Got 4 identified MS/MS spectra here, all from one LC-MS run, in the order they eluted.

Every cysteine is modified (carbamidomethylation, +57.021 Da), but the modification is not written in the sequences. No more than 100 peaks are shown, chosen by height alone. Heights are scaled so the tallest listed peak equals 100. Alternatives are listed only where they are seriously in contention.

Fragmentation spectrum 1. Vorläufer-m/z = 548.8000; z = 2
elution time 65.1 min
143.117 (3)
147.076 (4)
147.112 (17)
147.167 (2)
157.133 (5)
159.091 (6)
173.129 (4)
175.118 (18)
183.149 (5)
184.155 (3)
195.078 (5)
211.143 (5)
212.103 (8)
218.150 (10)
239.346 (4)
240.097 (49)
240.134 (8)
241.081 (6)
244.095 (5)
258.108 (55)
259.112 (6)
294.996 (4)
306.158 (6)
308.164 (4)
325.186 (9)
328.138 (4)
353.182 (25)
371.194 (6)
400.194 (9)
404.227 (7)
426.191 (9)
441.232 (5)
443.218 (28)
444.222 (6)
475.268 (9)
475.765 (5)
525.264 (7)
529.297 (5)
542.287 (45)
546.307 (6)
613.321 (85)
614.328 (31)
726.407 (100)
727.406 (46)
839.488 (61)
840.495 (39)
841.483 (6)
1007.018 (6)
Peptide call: EQILAVHMR (confidence 0.99)
Fragment assignments:
m/z 175.118: y1
m/z 240.097: b2-H2O
m/z 241.081: b2-NH3
m/z 258.108: b2
m/z 259.112: b2 M+1
m/z 306.158: y2
m/z 353.182: b3-H2O
m/z 371.194: b3
m/z 426.191: y3-NH3
m/z 443.218: y3
m/z 444.222: y3 M+1
m/z 525.264: y4-NH3
m/z 542.287: y4
m/z 613.321: y5
m/z 614.328: y5 M+1
m/z 726.407: y6
m/z 727.406: y6 M+1
m/z 839.488: y7
m/z 840.495: y7 M+1

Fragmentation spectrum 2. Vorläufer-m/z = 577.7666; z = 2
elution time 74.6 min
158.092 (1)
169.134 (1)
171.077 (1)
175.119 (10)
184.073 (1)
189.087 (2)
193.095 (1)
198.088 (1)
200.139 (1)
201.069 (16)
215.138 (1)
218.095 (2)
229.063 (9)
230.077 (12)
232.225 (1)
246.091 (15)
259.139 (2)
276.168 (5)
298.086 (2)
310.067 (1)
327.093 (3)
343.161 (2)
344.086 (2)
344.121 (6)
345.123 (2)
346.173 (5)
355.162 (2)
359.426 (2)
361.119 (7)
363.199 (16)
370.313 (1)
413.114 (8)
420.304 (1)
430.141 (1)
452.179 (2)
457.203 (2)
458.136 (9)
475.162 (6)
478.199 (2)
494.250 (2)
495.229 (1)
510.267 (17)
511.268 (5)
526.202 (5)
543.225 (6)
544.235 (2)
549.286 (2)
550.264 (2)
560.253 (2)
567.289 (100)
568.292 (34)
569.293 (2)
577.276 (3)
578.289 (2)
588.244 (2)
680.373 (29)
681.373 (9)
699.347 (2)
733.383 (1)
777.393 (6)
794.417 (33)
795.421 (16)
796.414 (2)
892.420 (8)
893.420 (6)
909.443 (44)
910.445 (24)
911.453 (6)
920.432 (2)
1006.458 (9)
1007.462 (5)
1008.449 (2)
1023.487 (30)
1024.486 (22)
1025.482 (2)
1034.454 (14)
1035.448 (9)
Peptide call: MNDNLGFSTR (confidence 0.99)
Fragment assignments:
m/z 158.092: y1-NH3
m/z 171.077: int. ST-H2O
m/z 175.119: y1
m/z 189.087: int. ST
m/z 218.095: a2
m/z 229.063: b2-NH3
m/z 230.077: int. ND
m/z 246.091: b2
m/z 259.139: y2-NH3
m/z 276.168: y2
m/z 343.161: int. DNL
m/z 344.121: int. NDN
m/z 345.123: int. NDN M+1
m/z 346.173: y3-NH3
m/z 361.119: b3
m/z 363.199: y3
m/z 457.203: int. NDNL
m/z 458.136: b4-NH3
m/z 475.162: b4
m/z 510.267: y4
m/z 511.268: y4 M+1
m/z 550.264: y5-NH3
m/z 560.253: a5
m/z 567.289: y5
m/z 568.292: y5 M+1
m/z 569.293: y5 M+2
m/z 588.244: b5
m/z 680.373: y6
m/z 681.373: y6 M+1
m/z 777.393: y7-NH3
m/z 794.417: y7
m/z 795.421: y7 M+1
m/z 892.420: y8-NH3
m/z 893.420: y8-NH3 M+1
m/z 909.443: y8
m/z 910.445: y8 M+1
m/z 911.453: y8 M+2
m/z 1006.458: y9-NH3
m/z 1007.462: y9-NH3 M+1
m/z 1023.487: y9
m/z 1024.486: y9 M+1
m/z 1025.482: y9 M+2

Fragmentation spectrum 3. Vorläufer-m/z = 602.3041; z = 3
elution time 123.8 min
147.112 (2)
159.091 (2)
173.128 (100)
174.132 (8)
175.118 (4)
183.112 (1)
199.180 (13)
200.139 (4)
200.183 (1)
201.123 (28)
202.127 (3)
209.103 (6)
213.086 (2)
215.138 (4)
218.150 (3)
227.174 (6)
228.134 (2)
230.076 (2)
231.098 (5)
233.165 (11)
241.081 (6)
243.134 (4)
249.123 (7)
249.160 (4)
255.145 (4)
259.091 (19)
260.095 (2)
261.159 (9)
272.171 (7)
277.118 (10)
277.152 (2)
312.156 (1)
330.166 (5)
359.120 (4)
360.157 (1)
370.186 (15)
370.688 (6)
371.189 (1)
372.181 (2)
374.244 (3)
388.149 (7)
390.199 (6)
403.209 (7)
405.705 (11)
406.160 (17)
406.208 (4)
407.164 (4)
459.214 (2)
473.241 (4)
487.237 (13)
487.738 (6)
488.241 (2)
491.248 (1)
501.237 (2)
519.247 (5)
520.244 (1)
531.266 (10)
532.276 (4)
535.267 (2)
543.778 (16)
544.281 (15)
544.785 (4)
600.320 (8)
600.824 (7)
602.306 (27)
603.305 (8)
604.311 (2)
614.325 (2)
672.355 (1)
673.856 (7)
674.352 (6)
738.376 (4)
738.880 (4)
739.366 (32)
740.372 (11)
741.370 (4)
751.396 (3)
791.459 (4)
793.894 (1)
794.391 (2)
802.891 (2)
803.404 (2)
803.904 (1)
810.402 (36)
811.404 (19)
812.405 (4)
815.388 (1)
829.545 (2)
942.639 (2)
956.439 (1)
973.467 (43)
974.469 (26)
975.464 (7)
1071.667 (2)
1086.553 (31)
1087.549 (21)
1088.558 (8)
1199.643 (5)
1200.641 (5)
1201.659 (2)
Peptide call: SLEEFILYAHAQMPR (confidence 0.99)
Fragment assignments:
m/z 173.128: a2
m/z 174.132: a2 M+1
m/z 175.118: y1
m/z 183.112: b2-H2O
m/z 199.180: int. IL-CO
m/z 200.183: int. IL-CO M+1
m/z 201.123: b2
m/z 202.127: b2 M+1
m/z 209.103: int. AH
m/z 215.138: int. LE-CO
m/z 227.174: int. IL
m/z 231.098: int. EE-CO
m/z 233.165: int. FI-CO
m/z 241.081: int. EE-H2O
m/z 243.134: int. LE
m/z 249.123: int. EF-CO
m/z 249.160: int. LY-CO
m/z 255.145: y2-NH3
m/z 259.091: int. EE
m/z 260.095: int. EE M+1
m/z 261.159: int. FI
m/z 272.171: y2
m/z 277.118: int. EF
m/z 277.152: int. LY
m/z 312.156: b3-H2O
m/z 330.166: b3
m/z 370.186: y6 2+
m/z 370.688: y6 2+ M+1
m/z 371.189: y6 2+ M+2
m/z 374.244: int. FIL
m/z 388.149: int. EEF-H2O
m/z 390.199: int. EFI
m/z 403.209: y3
m/z 405.705: y7 2+
m/z 406.160: int. EEF
m/z 406.208: y7 2+ M+1
m/z 407.164: int. EEF M+1
m/z 487.237: y8 2+
m/z 487.738: y8 2+ M+1
m/z 488.241: y8 2+ M+2
m/z 519.247: int. LEEF
m/z 531.266: y4
m/z 535.267: y9-NH3 2+
m/z 543.778: y9 2+
m/z 544.281: y9 2+ M+1
m/z 544.785: y9 2+ M+2
m/z 600.320: y10 2+
m/z 600.824: y10 2+ M+1
m/z 602.306: prec 3+
m/z 673.856: y11 2+
m/z 674.352: y11 2+ M+1
m/z 738.376: y12 2+
m/z 738.880: y12 2+ M+1
m/z 739.366: y6
m/z 740.372: y6 M+1
m/z 741.370: y6 M+2
m/z 793.894: y13-H2O 2+
m/z 794.391: y13-NH3 2+
m/z 802.891: y13 2+
m/z 810.402: y7
m/z 811.404: y7 M+1
m/z 812.405: y7 M+2
m/z 956.439: y8-NH3
m/z 973.467: y8
m/z 974.469: y8 M+1
m/z 1086.553: y9
m/z 1087.549: y9 M+1
m/z 1088.558: y9 M+2
m/z 1199.643: y10
m/z 1200.641: y10 M+1

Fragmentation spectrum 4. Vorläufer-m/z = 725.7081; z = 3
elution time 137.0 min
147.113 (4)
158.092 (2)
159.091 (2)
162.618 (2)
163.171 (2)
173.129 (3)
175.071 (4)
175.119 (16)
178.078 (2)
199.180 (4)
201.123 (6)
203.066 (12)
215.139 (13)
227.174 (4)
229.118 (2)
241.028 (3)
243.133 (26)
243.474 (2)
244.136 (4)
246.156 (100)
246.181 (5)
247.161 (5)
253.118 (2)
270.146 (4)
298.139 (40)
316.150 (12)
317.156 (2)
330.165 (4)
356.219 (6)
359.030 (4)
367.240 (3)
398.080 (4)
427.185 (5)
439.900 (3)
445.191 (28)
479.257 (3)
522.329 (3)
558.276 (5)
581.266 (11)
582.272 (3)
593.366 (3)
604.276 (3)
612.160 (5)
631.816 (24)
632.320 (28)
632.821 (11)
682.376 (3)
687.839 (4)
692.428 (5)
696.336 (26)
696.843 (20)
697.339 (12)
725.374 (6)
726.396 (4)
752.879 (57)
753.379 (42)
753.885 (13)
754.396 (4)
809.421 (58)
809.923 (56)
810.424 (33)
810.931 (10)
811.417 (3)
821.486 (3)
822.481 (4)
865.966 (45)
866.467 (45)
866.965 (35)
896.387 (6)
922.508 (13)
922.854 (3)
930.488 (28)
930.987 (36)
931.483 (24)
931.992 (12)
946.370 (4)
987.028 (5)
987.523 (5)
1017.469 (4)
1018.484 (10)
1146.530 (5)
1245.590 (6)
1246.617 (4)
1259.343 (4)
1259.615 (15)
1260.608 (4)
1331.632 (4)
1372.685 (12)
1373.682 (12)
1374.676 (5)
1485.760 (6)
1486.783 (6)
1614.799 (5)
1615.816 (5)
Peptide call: DSLEILLEPLRWEGYDAR (confidence 0.99)
Fragment assignments:
m/z 158.092: y1-NH3
m/z 159.091: imm(W)
m/z 173.129: int. SL-CO
m/z 175.071: a2
m/z 175.119: y1
m/z 199.180: int. IL-CO
m/z 201.123: int. SL
m/z 203.066: b2
m/z 215.139: int. LE-CO
m/z 227.174: int. IL
m/z 243.133: int. LE
m/z 244.136: int. LE M+1
m/z 246.156: y2
m/z 247.161: y2 M+1
m/z 298.139: b3-H2O
m/z 316.150: b3
m/z 317.156: b3 M+1
m/z 330.165: int. SLE
m/z 356.219: int. LEI
m/z 427.185: b4-H2O
m/z 445.191: b4
m/z 558.276: b5
m/z 581.266: y5
m/z 582.272: y5 M+1
m/z 631.816: y10 2+
m/z 632.320: y10 2+ M+1
m/z 632.821: y10 2+ M+2
m/z 696.336: y11 2+
m/z 696.843: y11 2+ M+1
m/z 697.339: y11 2+ M+2
m/z 752.879: y12 2+
m/z 753.379: y12 2+ M+1
m/z 753.885: y12 2+ M+2
m/z 809.421: y13 2+
m/z 809.923: y13 2+ M+1
m/z 810.424: y13 2+ M+2
m/z 810.931: y13 2+ M+3
m/z 865.966: y14 2+
m/z 866.467: y14 2+ M+1
m/z 866.965: y14 2+ M+2
m/z 896.387: y7
m/z 930.488: y15 2+
m/z 930.987: y15 2+ M+1
m/z 931.483: y15 2+ M+2
m/z 931.992: y15 2+ M+3
m/z 987.028: y16 2+
m/z 987.523: y16 2+ M+1
m/z 1245.590: y10-NH3

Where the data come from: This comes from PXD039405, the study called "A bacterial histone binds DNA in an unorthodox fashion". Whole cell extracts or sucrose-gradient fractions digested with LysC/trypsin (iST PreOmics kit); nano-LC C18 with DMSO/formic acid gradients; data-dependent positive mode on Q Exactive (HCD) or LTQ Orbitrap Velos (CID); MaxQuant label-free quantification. Sample details: organism: Bdellovibrio bacteriovorus; material: cells; extract: whole cell extract; method: Q Exactive, HCD, 120 min gradient. Protein digestion was performed with trypsin. These are HCD spectra.